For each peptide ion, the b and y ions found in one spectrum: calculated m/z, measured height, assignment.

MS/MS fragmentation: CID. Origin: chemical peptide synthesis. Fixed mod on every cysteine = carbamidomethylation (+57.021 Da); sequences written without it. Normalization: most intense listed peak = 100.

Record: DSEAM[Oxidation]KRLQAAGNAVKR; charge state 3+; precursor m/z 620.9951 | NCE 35
332.109(8) "b3";
393.733(8) "y8 2+";
403.146(17) "b4";
473.319(17) "y4";
474.234(8) "b8 2+";
514.304(17) "y10 2+";
538.264(8) "b9 2+";
550.181(17) "b5";
573.782(17) "b10 2+";
587.362(17) "y5";
592.355(83) "y11 2+";
609.301(17) "b11 2+";
644.384(67) "y6";
656.402(100) "y12 2+";
715.421(50) "y7";
729.920(83) "y13 2+";
765.438(100) "y14 2+";
779.886(25) "b15 2+";
786.458(75) "y8";
829.960(50) "y15 2+";
843.933(100) "b16 2+";
914.517(17) "y9";
1027.601(8) "y10"

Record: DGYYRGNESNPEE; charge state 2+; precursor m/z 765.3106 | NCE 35
356.656(6) "b6 2+";
374.156(54) "y3";
488.199(7) "y4";
575.231(4) "y5";
578.736(3) "b10 2+";
627.263(5) "b11 2+";
655.283(5) "b5";
679.286(2) "y11 2+";
691.784(27) "b12 2+";
704.273(2) "y6";
707.797(4) "y12 2+";
712.305(3) "b6";
826.348(5) "b7";
875.338(4) "y8";
955.390(13) "b8";
1031.439(3) "y9";
1042.422(12) "b9";
1156.465(100) "b10";
1194.502(3) "y10"

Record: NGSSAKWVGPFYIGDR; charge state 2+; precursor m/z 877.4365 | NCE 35
346.136(2) "b4";
347.167(5) "y3";
417.173(5) "b5";
444.222(1) "b9 2+";
460.251(5) "y4";
462.732(2) "y8 2+";
545.268(8) "b6";
605.306(1) "y10 2+";
623.315(5) "y5";
647.814(2) "b12 2+";
669.354(5) "y11 2+";
704.872(4) "y12 2+";
731.347(22) "b7";
732.867(9) "b14 2+";
748.388(9) "y13 2+";
790.381(3) "b15 2+";
791.904(14) "y14 2+";
820.415(10) "y15 2+";
830.416(40) "b8";
867.436(20) "y7";
887.437(3) "b9";
924.457(100) "y8";
1023.526(61) "y9";
1131.558(3) "b11";
1209.605(79) "y10";
1294.621(5) "b12";
1337.700(12) "y11";
1407.706(5) "b13";
1408.737(9) "y12";
1495.769(3) "y13";
1579.754(8) "b15"